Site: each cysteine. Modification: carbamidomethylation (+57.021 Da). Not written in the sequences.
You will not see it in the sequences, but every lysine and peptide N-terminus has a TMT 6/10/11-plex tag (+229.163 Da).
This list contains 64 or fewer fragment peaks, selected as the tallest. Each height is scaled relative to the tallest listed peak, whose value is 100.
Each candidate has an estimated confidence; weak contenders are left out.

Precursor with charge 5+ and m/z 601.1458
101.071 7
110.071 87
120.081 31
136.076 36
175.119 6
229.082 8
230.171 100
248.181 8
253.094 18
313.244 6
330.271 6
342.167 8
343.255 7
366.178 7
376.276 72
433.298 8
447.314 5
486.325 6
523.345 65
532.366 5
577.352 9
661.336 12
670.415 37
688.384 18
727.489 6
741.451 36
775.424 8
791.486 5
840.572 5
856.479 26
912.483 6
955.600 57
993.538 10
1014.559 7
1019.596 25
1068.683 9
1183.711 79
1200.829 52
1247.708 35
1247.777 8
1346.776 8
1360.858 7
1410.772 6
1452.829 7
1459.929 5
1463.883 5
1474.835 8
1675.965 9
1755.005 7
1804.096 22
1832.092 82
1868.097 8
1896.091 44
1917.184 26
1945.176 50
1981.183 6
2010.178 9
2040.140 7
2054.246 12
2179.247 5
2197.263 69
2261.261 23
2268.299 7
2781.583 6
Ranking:
#1 M(ox)GKIDIDYQKLHDAFFK [99%]
Theoretical neutral mass: 3000.6918 Da | Intensity explained: 76% | Bonds covered: 12 of 16 | Organism: Homo sapiens | Stretches of unproven order: M1-K3, I4-D5, I6-D7
Fragment matches: 376.276 [y1] | 523.345 [y2] | 670.415 [y3] | 741.451 [y4] | 856.479 [y5] | 993.538 [y6] | 1463.883 [y8] | 1755.005 [y10] | 791.486 [b3] | 1019.596 [b5] | 1247.708 [b7] | 1410.772 [b8] | 1896.091 [b10] | 2261.261 [b13] | 727.489 [b3-64] | 840.572 [b4-64] | 955.600 [b5-64] | 1068.683 [b6-64] | 1183.711 [b7-64] | 1346.776 [b8-64] | 1474.835 [b9-64] | 1832.092 [b10-64] | 1945.176 [b11-64] | 2197.263 [b13-64] | 2268.299 [b14-64] | 1868.097 [a10] | 366.178 [internal-LHD] | 101.071 [immonium Q] | 110.071 [immonium H] | 120.081 [immonium F] | 136.076 [immonium Y] | 230.171 [intact tag]

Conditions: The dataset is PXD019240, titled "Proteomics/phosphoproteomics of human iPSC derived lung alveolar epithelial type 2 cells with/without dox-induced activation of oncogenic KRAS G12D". Material from Homo sapiens was analysed. Sample details: strain: iPSC line with NKX2-1 GFP and SFTPC tdTomato reporters; material: iPSC-derived alveolar epithelial type 2 cells; genotype: doxycycline-inducible KRAS G12D in AAVS1; extract: whole proteome; tmt mix: doxycycline vs vehicle. The proteins underwent trypsin digestion. Instrument used: Q Exactive HF-X. Peaks come from MaxQuant's processed lists, in which most multiply charged fragments are given as 1+.